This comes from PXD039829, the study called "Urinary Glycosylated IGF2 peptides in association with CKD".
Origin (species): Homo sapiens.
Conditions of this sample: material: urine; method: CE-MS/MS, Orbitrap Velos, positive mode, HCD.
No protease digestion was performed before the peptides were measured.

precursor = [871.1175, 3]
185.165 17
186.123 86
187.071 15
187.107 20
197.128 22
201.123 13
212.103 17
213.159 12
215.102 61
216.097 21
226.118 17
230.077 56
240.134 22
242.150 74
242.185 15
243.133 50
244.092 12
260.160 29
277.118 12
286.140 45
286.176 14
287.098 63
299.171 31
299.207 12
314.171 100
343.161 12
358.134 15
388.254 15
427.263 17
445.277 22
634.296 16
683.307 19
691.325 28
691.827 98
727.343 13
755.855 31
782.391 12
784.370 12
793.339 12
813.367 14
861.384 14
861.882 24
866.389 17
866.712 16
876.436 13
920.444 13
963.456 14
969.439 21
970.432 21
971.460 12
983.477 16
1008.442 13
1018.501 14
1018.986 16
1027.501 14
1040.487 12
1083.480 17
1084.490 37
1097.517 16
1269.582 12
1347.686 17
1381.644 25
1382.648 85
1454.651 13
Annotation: [(260.160, "y2 +QL"), (388.254, "y3 +K"), (445.277, "y4 +G"), (215.102, "b2 +VD"), (314.171, "b3 +V"), (1347.686, "b12"), (1027.501, "b19 2+"), (242.150, "y2-H2O"), (243.133, "y2-NH3"), (427.263, "y4-H2O"), (1018.986, "b19-NH3 2+"), (187.107, "a2"), (286.176, "a3"), (216.097, "internal-GSA"), (299.207, "internal-LGK")]
Possible identities:
#1 VDVLKDSGRDYVSQFEGSALGKQL	90%
PTMs: none; Elemental formula: C114H183N31O39; Calculated mass: 2610.3289 Da; Precursor mass error: +0.7 ppm; Share of listed intensity explained: 29%; Cleavages seen: 7 of 23; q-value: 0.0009; From protein: Apolipoprotein A-I (APOA1, P02647); Species: Homo sapiens; Neutral mass: 2610.331 Da